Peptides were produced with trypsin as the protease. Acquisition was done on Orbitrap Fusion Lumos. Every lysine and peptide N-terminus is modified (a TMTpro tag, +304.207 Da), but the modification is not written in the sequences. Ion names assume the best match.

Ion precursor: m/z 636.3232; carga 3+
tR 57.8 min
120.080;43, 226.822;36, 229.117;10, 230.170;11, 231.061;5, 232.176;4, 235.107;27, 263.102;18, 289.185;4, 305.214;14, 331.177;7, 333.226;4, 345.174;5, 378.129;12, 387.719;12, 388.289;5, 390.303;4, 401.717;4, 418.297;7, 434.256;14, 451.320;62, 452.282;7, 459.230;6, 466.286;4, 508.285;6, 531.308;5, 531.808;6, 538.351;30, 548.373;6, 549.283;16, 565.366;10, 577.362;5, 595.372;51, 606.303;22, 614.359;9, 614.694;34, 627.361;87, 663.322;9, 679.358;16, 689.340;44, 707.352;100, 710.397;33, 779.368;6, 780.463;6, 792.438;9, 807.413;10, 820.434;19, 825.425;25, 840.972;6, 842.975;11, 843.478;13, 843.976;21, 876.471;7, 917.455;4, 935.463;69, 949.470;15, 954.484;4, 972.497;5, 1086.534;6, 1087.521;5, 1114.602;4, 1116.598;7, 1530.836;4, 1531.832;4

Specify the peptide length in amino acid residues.
The peptide has 12 residues.

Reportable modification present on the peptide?
No, nothing to report.

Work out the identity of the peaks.
| m/z | ion |
|---|---|
| 120.080 | F immonium |
| 229.117 | ID internal |
| 231.061 | DD internal |
| 235.107 | DF-CO internal |
| 263.102 | DF internal |
| 289.185 | y3-H2O++ |
| 305.214 | intact tag |
| 378.129 | DFD internal |
| 434.256 | b1 |
| 451.320 | y1 |
| 538.351 | y2 |
| 549.283 | b2 |
| 577.362 | y3-H2O |
| 595.372 | y3 |
| 606.303 | b3 |
| 679.358 | a4 |
| 689.340 | b4-H2O |
| 707.352 | b4 |
| 710.397 | y4 |
| 792.438 | a5 |
| 807.413 | y5-H2O |
| 820.434 | b5 |
| 825.425 | y5 |
| 917.455 | b6-H2O |
| 935.463 | b6 |
| 954.484 | y6-H2O |
| 972.497 | y6 |
| 1087.521 | y7 |

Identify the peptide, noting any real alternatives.
1) EDGTIDFDDGSK [very high]

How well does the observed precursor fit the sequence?
The expected m/z is 636.3224, making the error +1.3 ppm.